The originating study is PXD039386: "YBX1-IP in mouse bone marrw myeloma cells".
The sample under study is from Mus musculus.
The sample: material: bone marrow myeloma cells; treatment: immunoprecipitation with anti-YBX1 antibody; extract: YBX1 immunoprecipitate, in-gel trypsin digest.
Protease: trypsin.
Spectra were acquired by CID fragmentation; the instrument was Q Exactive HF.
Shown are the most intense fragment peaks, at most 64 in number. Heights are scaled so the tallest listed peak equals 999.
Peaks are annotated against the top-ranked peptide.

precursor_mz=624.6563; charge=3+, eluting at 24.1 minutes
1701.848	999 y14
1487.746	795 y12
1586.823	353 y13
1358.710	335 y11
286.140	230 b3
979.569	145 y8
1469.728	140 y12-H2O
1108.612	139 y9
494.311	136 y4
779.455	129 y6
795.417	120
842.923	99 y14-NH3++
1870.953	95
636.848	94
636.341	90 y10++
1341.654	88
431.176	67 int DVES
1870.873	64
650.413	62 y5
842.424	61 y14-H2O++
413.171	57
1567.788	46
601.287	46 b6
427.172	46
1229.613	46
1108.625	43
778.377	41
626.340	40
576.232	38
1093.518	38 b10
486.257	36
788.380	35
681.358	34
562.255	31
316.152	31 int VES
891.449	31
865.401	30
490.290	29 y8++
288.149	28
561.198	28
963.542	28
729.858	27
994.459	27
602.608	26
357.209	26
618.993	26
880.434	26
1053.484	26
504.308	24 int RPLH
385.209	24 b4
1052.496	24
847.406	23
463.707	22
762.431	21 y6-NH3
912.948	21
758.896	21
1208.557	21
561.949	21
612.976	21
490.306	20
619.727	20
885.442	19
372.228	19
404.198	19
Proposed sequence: GLDVESYESLERPLHK, 99%
Modified residues: none | Calculated mass: 1870.9425 Da | Precursor error: +2.4 ppm | Matched intensity: 72% | Bonds covered: 10 of 15 | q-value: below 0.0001 | Neutral mass: 1870.947 Da | Stretches of unproven order: G1-L2, S9-L10, P13-K16